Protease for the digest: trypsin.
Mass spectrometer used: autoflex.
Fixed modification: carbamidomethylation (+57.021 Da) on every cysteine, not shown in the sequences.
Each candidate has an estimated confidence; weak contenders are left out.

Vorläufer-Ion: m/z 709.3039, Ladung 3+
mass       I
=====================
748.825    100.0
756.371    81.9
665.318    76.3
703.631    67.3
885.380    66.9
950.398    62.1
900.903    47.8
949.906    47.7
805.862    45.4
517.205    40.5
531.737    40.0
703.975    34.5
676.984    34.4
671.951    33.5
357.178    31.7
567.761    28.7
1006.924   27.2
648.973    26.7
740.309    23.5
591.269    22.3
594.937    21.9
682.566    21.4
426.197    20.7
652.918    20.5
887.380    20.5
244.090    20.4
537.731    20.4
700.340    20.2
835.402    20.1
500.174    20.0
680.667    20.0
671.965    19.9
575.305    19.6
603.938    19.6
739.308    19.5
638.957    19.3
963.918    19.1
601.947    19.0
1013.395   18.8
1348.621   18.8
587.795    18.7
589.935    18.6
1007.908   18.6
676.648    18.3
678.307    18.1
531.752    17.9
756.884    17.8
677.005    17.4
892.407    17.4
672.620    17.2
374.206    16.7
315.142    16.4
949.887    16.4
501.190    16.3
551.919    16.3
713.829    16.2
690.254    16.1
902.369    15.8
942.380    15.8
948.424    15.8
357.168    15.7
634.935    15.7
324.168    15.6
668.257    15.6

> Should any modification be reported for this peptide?
Modified: yes (phosphorylation on S6).

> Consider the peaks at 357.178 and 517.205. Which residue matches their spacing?
Peak-to-peak difference 160.027; matches cysteine (C) with carbamidomethylation, residue mass 160.031.

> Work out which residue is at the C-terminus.
H, histidine.

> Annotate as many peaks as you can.
324.168 → y3
357.178 → b3
500.174 → b4-NH3
517.205 → b4
531.737 → y9²⁺
665.318 → y12²⁺
676.648 → precursor-H3PO4³⁺
676.984 → precursor-H3PO4³⁺+i
703.631 → precursor-NH3³⁺
740.309 → y13-NH3²⁺
748.825 → y13²⁺
756.371 → y14-H3PO4²⁺
885.380 → y15²⁺
900.903 → y16-H3PO4²⁺
948.424 → y8
949.906 → y16²⁺
950.398 → b16²⁺
1006.924 → y17²⁺

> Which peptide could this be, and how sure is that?
  LNECIS(+79.97)PVANEMNHLPAH (confidence 99%)

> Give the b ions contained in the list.
b3, b4 and b16.